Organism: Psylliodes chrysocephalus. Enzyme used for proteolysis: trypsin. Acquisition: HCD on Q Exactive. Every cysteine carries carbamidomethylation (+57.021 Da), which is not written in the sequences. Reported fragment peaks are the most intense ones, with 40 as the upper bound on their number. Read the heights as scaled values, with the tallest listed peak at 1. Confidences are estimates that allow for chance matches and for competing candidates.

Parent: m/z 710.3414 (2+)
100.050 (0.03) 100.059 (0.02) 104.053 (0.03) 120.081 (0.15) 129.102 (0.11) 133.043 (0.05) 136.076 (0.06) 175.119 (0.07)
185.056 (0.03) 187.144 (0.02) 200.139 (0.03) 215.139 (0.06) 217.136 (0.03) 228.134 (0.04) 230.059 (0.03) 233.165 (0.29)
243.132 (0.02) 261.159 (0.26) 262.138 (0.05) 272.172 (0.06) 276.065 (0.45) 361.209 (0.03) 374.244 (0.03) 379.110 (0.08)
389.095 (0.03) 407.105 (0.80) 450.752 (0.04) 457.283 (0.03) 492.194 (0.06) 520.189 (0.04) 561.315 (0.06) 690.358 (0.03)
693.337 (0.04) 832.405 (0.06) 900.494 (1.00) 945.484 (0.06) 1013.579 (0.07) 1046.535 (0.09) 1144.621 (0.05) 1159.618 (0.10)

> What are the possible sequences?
{"CDMIPIEWVTR": "99%"}

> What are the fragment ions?
- y1, 175.119
- y4, 561.315
- y5, 690.358
- y7, 900.494
- y7++, 450.752
- y8, 1013.579
- y9, 1144.621
- b2, 276.065
- b3, 407.105
- b4, 520.189
- b3-H2O, 389.095
- a1, 133.043
- a3, 379.110
- a4, 492.194
- int(IE-CO), 215.139
- int(IE), 243.132
- immonium M, 104.053

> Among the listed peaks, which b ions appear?
b2, b3 and b4.